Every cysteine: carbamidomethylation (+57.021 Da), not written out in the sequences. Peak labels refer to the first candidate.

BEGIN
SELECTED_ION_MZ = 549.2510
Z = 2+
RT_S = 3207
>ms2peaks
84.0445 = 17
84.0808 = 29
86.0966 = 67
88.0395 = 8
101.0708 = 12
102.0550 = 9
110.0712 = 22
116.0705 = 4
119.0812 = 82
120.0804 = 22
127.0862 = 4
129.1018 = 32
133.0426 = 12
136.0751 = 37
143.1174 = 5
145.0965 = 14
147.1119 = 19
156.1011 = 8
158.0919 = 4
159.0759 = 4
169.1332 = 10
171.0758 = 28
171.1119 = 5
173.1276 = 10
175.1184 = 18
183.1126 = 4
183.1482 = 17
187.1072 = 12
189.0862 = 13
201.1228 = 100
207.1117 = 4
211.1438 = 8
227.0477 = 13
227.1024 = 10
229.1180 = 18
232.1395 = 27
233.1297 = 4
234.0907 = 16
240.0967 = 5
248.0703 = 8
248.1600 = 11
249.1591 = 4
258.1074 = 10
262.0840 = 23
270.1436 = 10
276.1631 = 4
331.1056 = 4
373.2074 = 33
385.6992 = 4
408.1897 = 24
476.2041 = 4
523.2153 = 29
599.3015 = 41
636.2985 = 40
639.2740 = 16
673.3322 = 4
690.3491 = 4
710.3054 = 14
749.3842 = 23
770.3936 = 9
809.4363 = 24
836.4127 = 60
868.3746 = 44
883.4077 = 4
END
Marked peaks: 86.0966 immonium L/I | 836.4127 y7 | 636.2985 y5 | 129.1018 y1-H2O | 84.0808 immonium K-NH3 | 523.2153 y4 | 408.1897 y3 | 262.0840 b2 | 749.3842 y6 | 147.1119 y1 | 234.0907 a2 | 133.0426 immonium C(cam) | 248.1600 y2 | 88.0395 immonium D | 331.1056 b3-H2O
Suggested sequence: TCSLLDCTK 0.99
Mods: only the fixed ones | Molecular formula: C43H76N12O17S2 | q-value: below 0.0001 | Order not shown by the fragments: T1-C2

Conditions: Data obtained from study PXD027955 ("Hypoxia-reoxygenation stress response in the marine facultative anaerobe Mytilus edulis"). The specimen is from Mytilus edulis. Enzyme: trypsin. Instrument = Q Exactive.